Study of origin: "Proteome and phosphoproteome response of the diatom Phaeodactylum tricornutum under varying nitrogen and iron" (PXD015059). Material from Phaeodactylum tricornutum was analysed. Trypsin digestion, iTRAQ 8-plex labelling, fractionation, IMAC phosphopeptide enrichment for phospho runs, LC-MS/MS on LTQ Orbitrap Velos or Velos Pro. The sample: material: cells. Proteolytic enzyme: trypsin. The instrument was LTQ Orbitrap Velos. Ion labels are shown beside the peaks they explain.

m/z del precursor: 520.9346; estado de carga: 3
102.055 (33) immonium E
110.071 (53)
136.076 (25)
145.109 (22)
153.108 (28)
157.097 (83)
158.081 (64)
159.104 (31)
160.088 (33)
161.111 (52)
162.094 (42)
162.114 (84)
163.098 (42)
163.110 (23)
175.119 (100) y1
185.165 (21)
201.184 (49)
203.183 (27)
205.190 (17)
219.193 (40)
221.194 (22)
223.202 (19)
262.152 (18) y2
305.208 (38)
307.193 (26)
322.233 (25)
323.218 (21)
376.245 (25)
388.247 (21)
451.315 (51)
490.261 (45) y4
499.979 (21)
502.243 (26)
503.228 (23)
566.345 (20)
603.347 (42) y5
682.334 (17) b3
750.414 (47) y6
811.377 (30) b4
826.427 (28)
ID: [iTRAQ8plex]-TM[Oxidation]EEFLVESR [99%]
Modified residues: an iTRAQ 8-plex tag on the N-terminus and oxidation on M2
Molecular formula: C60[13C]7H109N16[15N]O23S
Calculated monoisotopic mass: 1559.7808 Da
Mass error: +0.7 ppm
Matched intensity: 23%
Cleavages seen: 6 of 9
Taxon: Phaeodactylum tricornutum
Stretches of unproven order: T1-E3, V7-E8